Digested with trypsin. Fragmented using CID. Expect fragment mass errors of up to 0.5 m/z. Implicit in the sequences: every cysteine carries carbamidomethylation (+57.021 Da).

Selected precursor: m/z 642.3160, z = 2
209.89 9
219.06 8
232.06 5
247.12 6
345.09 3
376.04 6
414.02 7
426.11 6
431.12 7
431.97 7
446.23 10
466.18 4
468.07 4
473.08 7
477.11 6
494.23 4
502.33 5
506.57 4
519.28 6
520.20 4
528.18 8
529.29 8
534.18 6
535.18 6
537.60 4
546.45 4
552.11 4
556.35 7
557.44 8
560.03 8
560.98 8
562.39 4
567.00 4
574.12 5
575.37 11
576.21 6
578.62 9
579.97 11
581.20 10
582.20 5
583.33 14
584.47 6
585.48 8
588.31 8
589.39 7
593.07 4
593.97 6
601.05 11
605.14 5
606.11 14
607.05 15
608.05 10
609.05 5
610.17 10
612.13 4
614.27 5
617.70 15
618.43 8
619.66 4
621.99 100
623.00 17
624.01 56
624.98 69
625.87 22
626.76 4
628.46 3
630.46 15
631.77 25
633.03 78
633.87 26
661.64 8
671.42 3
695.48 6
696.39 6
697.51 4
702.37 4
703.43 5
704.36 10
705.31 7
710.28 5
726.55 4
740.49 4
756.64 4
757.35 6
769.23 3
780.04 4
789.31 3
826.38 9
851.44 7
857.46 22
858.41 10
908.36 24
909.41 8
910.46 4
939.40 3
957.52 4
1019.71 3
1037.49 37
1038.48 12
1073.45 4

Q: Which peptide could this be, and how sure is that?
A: FVEGFEETIGR [99%]

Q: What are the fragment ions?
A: 219.06 -> a2, 232.06 -> y2, 247.12 -> b2, 446.23 -> y4, 575.37 -> y5, 633.03 -> p-H2O 2+, 704.36 -> y6, 851.44 -> y7, 908.36 -> y8, 909.41 -> y8 M+1, 939.40 -> b8, 1037.49 -> y9, 1038.48 -> y9 M+1

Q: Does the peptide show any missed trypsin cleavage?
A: No site was missed.